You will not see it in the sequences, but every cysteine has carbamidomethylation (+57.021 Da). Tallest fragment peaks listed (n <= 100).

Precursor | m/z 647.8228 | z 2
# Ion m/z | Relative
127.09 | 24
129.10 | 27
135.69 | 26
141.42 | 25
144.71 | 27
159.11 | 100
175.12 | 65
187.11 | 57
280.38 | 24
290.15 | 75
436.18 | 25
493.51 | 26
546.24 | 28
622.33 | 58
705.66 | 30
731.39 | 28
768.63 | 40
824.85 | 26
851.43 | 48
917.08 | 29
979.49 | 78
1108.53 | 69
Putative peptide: SVEGAQTGQVYR [fairly confident, 90%]
Modifications: none; Formula: C54H87N17O20; Precursor error: -0.2 ppm; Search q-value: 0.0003; Measured neutral mass: 1293.631 Da; Order not fixed by the main ion series: S1-V2, G4-A5, Q6-T7, G8-Y11
Fragment ions:
- 159.11: a2
- 175.12: y1
- 187.11: b2
- 622.33: y5
- 851.43: y7
- 979.49: y9
- 1108.53: y10

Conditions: Sample species: Pseudomonas aeruginosa BWHPSA046. Experimental condition: strain: PAO1; material: total cell lysate; extract: streptavidin enrichment of desthiobiotin-clicked proteins. Digestion was done with trypsin. Spectrometer: Q Exactive Plus. Fragment peaks have been charge-reduced to 1+ wherever their charge could be determined.